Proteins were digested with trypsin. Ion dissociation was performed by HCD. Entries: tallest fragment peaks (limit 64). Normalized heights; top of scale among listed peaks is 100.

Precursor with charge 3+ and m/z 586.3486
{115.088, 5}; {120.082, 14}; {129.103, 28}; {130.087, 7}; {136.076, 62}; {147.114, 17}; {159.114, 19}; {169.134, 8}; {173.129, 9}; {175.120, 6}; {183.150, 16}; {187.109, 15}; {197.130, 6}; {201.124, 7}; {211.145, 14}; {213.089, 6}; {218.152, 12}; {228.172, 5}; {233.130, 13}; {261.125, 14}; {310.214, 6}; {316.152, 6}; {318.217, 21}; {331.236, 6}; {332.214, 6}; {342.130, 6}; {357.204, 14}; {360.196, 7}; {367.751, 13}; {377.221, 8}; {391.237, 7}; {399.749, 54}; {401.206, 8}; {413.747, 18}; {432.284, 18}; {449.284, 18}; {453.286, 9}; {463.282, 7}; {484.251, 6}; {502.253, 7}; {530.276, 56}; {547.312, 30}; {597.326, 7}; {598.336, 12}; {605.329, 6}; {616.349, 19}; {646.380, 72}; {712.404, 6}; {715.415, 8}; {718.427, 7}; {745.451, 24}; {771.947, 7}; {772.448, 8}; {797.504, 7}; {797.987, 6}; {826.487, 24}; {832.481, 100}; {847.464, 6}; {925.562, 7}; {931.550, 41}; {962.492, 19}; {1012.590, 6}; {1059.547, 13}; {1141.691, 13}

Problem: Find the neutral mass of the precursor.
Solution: 1756.024 Da, i.e. (m/z − 1.00728) × 3.

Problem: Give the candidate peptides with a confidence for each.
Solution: {"YPVKQPLVSVVDTIAK": 0.99}

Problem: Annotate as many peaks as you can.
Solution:
147.114 y1
218.152 y2
331.236 y3
432.284 y4
547.312 y5
646.380 y6
745.451 y7
832.481 y8
931.550 y9
1141.691 y11
261.125 b2
360.196 b3
616.349 b5
357.204 b6^2
826.487 b7
413.747 b7^2
925.562 b8
463.282 b8^2
1012.590 b9
129.103 y1-H2O
130.087 y1-NH3
201.124 y2-NH3
598.336 b5-H2O
233.130 a2
159.114 internal VS-CO
169.134 internal PV-CO
183.150 internal PL-CO
187.109 internal VS
197.130 internal PV
211.145 internal PL
228.172 internal VK
310.214 internal PLV
316.152 internal VDT
401.206 internal SVVD
453.286 internal PVKQ
136.076 immonium Y

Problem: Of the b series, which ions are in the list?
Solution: b2, b3, b5, b6, b7, b8 and b9.

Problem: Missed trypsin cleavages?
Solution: 1, located after K4.

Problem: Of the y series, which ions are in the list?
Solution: y1, y2, y3, y4, y5, y6, y7, y8, y9 and y11.

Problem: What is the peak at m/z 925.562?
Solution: What appears at m/z 925.562 is b8, namely the first 8 residues (YPVKQPLV), charge 1+.